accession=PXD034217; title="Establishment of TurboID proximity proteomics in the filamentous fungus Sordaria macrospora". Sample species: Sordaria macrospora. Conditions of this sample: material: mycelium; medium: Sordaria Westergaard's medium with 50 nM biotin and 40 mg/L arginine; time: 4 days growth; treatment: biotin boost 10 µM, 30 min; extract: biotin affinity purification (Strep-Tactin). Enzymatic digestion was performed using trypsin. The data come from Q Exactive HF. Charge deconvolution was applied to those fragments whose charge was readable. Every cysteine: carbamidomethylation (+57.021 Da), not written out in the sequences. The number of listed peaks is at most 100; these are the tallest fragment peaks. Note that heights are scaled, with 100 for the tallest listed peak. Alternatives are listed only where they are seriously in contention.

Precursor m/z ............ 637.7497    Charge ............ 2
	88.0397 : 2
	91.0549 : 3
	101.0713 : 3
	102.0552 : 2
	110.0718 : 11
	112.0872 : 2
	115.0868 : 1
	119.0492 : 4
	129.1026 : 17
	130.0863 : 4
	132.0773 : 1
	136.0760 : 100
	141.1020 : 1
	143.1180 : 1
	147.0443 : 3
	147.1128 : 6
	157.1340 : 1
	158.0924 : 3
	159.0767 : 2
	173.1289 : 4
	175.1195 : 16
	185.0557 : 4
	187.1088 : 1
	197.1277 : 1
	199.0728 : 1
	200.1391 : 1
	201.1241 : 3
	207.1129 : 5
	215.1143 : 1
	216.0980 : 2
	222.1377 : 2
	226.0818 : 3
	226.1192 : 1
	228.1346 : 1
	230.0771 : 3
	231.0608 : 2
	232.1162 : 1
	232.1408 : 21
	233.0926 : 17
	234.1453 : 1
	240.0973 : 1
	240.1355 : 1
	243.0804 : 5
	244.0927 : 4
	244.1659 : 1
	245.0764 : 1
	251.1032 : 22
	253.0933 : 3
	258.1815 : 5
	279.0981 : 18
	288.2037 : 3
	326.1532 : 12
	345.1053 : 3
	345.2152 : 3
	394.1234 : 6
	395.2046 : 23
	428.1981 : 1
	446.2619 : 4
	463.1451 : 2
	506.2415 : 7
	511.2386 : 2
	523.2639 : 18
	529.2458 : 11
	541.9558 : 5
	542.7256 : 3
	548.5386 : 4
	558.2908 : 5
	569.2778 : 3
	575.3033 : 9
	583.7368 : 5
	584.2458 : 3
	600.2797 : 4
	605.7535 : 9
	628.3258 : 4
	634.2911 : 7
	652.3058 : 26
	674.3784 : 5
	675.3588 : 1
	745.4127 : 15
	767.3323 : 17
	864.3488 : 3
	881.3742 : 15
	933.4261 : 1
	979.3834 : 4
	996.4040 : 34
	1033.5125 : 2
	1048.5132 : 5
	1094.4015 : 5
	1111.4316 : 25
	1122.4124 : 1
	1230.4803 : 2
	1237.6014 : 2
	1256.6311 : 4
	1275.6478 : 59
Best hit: YDDNDEQYGR, secure
Molecular formula: C52H71N15O23 | Theoretical neutral mass: 1273.4847 Da | Mass error: +0.1 ppm | Matched intensity: 55% | Backbone bonds with an ion: 9 of 9 | Protein match: Nuclear cap-binding protein subunit 2 (SMACR_05283, A0A8S8ZN74) | Residues: 183-192 | Stretches of unproven order: none
Fragment matches:
- 175.1195: y_1
- 232.1408: y_2
- 395.2046: y_3
- 523.2639: y_4
- 652.3058: y_5
- 767.3323: y_6
- 881.3742: y_7
- 996.4040: y_8
- 1111.4316: y_9
- 279.0981: b_2
- 394.1234: b_3
- 158.0924: y_1-NH3
- 215.1143: y_2-NH3
- 506.2415: y_4-NH3
- 634.2911: y_5-H2O
- 864.3488: y_7-NH3
- 979.3834: y_8-NH3
- 1094.4015: y_9-NH3
- 251.1032: a_2
- 230.0771: int. DN
- 231.0608: int. DD
- 245.0764: int. DE
- 345.1053: int. DDN
- 88.0397: immonium D
- 101.0713: immonium Q
- 102.0552: immonium E
- 112.0872: immonium R-NH3
- 136.0760: immonium Y